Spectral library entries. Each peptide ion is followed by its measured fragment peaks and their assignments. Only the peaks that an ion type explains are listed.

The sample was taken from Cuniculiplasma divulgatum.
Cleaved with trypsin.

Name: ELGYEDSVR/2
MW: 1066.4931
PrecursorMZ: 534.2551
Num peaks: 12
215.136 24 a2
221.091 7 internal-GY
225.120 6 b2-H2O
361.217 17 y3
445.205 5 b4-H2O
476.245 22 y4
587.276 9 y5-H2O
592.260 3 b5
605.289 49 y5
768.356 11 y6
825.378 100 y7
1067.498 98 precursor
Confidence in the match: 99%

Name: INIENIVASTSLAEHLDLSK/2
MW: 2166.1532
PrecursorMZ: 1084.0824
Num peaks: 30
200.137 5 a2
211.105 2 b2-NH3
228.132 16 b2
234.143 1 y2
341.216 3 b3
347.225 1 y3
357.176 6 internal-NIE
456.244 1 internal-ENIV
462.251 2 y4
470.260 3 b4
471.220 1 internal-NIEN
567.279 3 b5-NH3
575.339 1 y5
584.305 2 b5
680.359 2 b6-NH3
697.388 2 b6
712.400 3 y6
841.439 3 y7
912.482 5 y8
1025.567 2 y9
1112.601 5 y10
1213.647 4 y11
1300.684 11 y12
1371.722 18 y13
1470.780 22 y14
1583.868 4 y15
1697.910 11 y16
1808.938 1 y17-H2O
1826.960 24 y17
2167.175 100 precursor
Confidence in the match: 99%